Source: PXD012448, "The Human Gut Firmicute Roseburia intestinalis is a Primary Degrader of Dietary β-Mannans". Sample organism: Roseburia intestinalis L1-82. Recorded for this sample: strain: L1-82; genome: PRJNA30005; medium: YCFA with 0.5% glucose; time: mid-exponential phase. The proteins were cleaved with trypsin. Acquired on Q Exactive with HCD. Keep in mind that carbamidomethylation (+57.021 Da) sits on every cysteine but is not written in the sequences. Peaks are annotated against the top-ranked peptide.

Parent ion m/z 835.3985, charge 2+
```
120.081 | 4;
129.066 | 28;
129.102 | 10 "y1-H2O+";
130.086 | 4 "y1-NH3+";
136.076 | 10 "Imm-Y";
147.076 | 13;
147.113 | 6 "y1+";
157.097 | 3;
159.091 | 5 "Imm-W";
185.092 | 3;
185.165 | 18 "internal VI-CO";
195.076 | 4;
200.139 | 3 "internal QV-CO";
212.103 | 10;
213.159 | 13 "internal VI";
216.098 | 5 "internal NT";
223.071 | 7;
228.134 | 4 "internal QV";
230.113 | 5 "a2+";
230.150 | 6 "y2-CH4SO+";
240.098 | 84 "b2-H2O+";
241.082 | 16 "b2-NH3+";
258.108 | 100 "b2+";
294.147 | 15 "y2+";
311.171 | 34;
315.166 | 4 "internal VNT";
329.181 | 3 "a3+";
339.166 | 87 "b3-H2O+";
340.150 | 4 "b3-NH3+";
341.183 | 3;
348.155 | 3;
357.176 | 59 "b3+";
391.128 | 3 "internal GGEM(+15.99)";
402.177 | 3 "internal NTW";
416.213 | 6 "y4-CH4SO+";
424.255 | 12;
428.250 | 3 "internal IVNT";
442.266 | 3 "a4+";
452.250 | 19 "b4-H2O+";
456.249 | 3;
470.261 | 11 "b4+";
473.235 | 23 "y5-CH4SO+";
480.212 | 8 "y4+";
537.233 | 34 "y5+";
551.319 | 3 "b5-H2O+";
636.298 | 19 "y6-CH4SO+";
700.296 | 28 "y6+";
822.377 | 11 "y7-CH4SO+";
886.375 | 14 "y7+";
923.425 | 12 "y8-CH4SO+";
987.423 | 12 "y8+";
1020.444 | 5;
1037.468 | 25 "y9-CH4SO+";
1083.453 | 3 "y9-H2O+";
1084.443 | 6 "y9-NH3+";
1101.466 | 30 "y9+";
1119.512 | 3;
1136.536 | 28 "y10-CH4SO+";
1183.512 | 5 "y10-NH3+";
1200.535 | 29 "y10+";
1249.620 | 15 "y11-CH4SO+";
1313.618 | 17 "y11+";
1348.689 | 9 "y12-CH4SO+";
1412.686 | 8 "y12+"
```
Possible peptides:
* EQVIVNTWYGGEM(+15.99)K	very high, 99%
Modifications: oxidation on M13; Calculated mass: 1668.7818 Da; Explained intensity: 86%; Bonds covered: 11 of 13; Stretches of unproven order: E1-Q2, G11-E12